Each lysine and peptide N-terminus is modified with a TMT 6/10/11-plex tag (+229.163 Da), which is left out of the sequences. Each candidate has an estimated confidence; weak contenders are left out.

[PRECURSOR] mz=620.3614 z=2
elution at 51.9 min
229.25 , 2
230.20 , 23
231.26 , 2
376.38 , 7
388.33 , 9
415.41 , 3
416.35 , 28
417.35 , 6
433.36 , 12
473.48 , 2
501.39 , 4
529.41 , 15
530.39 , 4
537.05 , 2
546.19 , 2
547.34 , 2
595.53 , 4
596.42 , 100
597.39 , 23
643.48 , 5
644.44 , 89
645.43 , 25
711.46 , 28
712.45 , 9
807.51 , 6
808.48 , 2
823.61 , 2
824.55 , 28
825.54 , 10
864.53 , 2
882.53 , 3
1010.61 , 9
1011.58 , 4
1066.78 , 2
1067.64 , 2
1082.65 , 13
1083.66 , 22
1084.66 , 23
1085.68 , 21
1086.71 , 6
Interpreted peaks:
ion	m/z
y1	376.38
y2-18	415.41
y2-17	416.35
y2-17+i	417.35
y2	433.36
b3	595.53
b5	807.51
b5+i	808.48
b6	864.53
Peptide call: M(ox)SMLVGK [0.45]; else M(ox)GYIPGK [0.10]

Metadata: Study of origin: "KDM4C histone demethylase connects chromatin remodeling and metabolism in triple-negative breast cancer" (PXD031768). Sampled organism(s): Homo sapiens. Conditions of this sample: extract: KDM4C chromatin immunoprecipitation (RIME). The protease here was trypsin. Instrument: LTQ Orbitrap Velos, CID. Fragment masses are of low resolution, good to about 0.5 m/z.